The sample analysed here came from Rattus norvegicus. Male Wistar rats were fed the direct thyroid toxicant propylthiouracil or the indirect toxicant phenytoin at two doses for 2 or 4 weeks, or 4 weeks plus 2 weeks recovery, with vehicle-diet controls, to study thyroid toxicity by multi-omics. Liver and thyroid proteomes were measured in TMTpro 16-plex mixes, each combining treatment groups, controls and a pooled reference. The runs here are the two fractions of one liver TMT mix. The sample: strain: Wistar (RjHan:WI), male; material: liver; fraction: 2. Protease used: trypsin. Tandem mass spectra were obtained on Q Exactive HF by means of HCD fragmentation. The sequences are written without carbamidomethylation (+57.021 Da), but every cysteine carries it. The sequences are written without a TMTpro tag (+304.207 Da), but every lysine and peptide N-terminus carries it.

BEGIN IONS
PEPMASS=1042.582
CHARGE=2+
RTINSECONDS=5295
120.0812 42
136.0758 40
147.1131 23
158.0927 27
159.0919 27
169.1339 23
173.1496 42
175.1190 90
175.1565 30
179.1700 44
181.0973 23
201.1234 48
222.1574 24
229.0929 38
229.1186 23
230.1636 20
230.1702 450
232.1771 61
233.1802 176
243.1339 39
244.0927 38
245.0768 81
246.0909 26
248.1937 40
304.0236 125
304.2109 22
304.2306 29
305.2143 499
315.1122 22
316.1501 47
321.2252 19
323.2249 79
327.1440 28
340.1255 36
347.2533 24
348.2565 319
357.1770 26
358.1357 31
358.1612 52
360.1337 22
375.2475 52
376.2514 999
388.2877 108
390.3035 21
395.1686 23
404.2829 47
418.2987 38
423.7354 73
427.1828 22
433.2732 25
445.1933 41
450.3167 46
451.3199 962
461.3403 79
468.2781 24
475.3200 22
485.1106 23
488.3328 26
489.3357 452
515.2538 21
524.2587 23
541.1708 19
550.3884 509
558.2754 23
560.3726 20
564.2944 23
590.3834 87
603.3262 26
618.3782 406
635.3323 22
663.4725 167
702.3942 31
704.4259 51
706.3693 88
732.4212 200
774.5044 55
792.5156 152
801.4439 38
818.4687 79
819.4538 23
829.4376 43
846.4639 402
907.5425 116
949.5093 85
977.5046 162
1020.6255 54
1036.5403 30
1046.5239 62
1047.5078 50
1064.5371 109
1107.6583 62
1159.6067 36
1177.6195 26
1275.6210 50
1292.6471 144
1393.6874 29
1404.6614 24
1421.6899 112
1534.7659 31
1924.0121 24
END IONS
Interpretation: ALENNMSLDEIVK [0.99]
Calculated monoisotopic mass: 2083.1480 Da
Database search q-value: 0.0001
Interpreted peaks:
| m/z | ion |
|---|---|
| 451.3199 | y1+ |
| 550.3884 | y2+ |
| 663.4725 | y3+ |
| 792.5156 | y4+ |
| 907.5425 | y5+ |
| 1020.6255 | y6+ |
| 1107.6583 | y7+ |
| 376.2514 | b1+ |
| 489.3357 | b2+ |
| 618.3782 | b3+ |
| 732.4212 | b4+ |
| 846.4639 | b5+ |
| 977.5046 | b6+ |
| 1064.5371 | b7+ |
| 1177.6195 | b8+ |
| 1292.6471 | b9+ |
| 1421.6899 | b10+ |
| 1534.7659 | b11+ |
| 774.5044 | y4-H2O+ |
| 829.4376 | b5-NH3+ |
| 1046.5239 | b7-H2O+ |
| 1047.5078 | b7-NH3+ |
| 1159.6067 | b8-H2O+ |
| 1275.6210 | b9-NH3+ |
| 1404.6614 | b10-NH3+ |
| 348.2565 | a1+ |
| 461.3403 | a2+ |
| 590.3834 | a3+ |
| 704.4259 | a4+ |
| 818.4687 | a5+ |
| 949.5093 | a6+ |
| 1036.5403 | a7+ |
| 1393.6874 | a10+ |
| 201.1234 | int. SL |
| 229.0929 | int. NN |
| 229.1186 | int. LD |
| 243.1339 | int. LE |
| 244.0927 | int. EN |
| 245.0768 | int. DE |
| 246.0909 | int. NM |
| 316.1501 | int. SLD |
| 340.1255 | int. ENN-H2O |
| 357.1770 | int. LEN |
| 358.1357 | int. ENN |
| 358.1612 | int. LDE |
| 360.1337 | int. NNM |
| 445.1933 | int. SLDE |
| 305.2143 | tag ion |